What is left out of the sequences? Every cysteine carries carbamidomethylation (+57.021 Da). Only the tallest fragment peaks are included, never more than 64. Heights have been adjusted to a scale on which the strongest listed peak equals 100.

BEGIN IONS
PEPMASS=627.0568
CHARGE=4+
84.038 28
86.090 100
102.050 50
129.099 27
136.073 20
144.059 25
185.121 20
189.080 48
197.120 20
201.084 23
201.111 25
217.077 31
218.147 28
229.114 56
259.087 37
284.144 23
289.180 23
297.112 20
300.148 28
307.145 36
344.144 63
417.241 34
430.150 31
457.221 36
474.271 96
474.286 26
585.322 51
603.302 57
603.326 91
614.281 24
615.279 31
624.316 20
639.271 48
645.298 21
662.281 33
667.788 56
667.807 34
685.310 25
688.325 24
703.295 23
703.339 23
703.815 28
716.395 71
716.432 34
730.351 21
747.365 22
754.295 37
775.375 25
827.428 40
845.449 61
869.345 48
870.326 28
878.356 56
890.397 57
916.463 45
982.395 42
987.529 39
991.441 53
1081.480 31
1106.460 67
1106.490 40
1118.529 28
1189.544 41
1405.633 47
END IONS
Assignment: SEDSTKDDIDLDALAAEIEGAGAAK - firm, 99%
Modified residues: none; Monoisotopic mass: 2504.1766 Da; Backbone bonds with an ion: 12 of 24; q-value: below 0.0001; Observed mass: 2504.198 Da
Explained peaks:
y2	218.147
y5	417.241
y6	474.271
y7	603.302
y8	716.395
y9	845.449
y10	916.463
y11	987.529
b9	991.441
b10	1106.460
b12²⁺	667.788
b13²⁺	703.295
y9-H2O	827.428
int(DDI)	344.144

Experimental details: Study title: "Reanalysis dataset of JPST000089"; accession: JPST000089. Organism(s): Homo sapiens. Conditions of this sample: strain: TIG-120; material: dermal fibroblast cells. Enzyme used for proteolysis: trypsin. Spectrometer: TripleTOF 5600.